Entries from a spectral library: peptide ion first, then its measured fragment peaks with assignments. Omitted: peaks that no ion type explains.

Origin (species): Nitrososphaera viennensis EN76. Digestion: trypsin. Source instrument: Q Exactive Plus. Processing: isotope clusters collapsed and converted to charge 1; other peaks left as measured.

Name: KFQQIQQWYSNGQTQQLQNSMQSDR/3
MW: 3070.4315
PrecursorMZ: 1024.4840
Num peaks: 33
230.115 5 internal-QT
242.150 3 internal-QI
257.124 10 internal-QQ
290.146 8 y2
370.209 8 internal-QQI
377.179 45 y3
404.231 5 b3
488.209 9 y4-NH3
505.233 37 y4
517.273 3 internal-FQQI
628.343 8 b5-NH3
636.277 19 y5
645.372 23 b5
723.313 55 y6
773.426 26 b6
820.315 4 y7-NH3
837.353 80 y7
884.468 6 b7-NH3
901.488 33 b7
947.405 6 y8-H2O
948.385 21 y8-NH3
965.410 100 y8
1078.498 85 y9
1087.566 32 b8
1189.540 12 y10-NH3
1206.551 74 y10
1250.632 32 b9
1317.601 4 y11-NH3
1334.613 25 y11
1435.656 48 y12
1451.718 7 b11
1620.732 7 y14
1636.799 8 b13
Confidence: near certain, 99%